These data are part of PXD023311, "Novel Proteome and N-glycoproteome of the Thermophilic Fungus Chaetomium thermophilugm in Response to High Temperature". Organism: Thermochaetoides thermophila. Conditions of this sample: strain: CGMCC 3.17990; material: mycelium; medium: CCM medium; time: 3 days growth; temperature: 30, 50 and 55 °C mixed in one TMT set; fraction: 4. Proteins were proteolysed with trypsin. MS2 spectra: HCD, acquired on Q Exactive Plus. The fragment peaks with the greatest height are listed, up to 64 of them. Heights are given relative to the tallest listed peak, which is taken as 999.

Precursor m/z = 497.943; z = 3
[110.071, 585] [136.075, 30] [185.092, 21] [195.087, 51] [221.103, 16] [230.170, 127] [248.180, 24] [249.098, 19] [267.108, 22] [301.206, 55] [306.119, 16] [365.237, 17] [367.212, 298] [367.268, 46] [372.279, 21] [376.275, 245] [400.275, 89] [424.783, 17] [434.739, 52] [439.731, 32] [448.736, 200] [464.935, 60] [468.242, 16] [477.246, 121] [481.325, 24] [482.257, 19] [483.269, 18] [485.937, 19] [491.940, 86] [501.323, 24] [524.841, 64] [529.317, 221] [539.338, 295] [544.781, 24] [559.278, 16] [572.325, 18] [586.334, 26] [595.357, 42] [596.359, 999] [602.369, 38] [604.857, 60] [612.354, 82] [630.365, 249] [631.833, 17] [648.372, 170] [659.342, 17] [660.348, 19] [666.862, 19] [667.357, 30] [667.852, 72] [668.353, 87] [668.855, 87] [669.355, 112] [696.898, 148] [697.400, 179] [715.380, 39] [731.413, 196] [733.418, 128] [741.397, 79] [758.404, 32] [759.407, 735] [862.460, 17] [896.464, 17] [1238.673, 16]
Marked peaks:
- 596.36: y3
- 759.41: b5
- 110.07: immonium H
- 367.21: y4++
- 539.34: y2
- 630.37: b4
- 376.28: y1
- 529.32: b3
- 448.74: b6++
- 731.41: a5
- 733.42: y4
- 230.17: cleaved tag
- 477.25: b7++
- 400.28: b2
- 491.94: prec-H2O+++
- 612.35: b4-H2O
- 741.40: b5-H2O
- 301.21: b1
- 195.09: internal HG
- 602.37: a4
- 439.73: b6-H2O++
- 136.08: immonium Y
- 501.32: a3
- 267.11: internal EH
- 372.28: a2
- 249.10: internal EH-H2O
- 482.26: y6++
- 862.46: y5
- 896.46: b6
- 468.24: b7-H2O++
Candidate: [TMT6plex]-AVETEHGYK[TMT6plex], 99%
Modified residues: a TMT 6/10/11-plex tag on the N-terminus and a TMT 6/10/11-plex tag on K9
Chemical formula: C61[13C]8H108N14[15N]2O20
Monoisotopic mass: 1490.8135 Da
Intensity explained: 76%
Bonds covered: 8 of 8
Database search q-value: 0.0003
Species: Chaetomium thermophilum
Precursor neutral mass: 1490.807 Da
Order taken from the database: none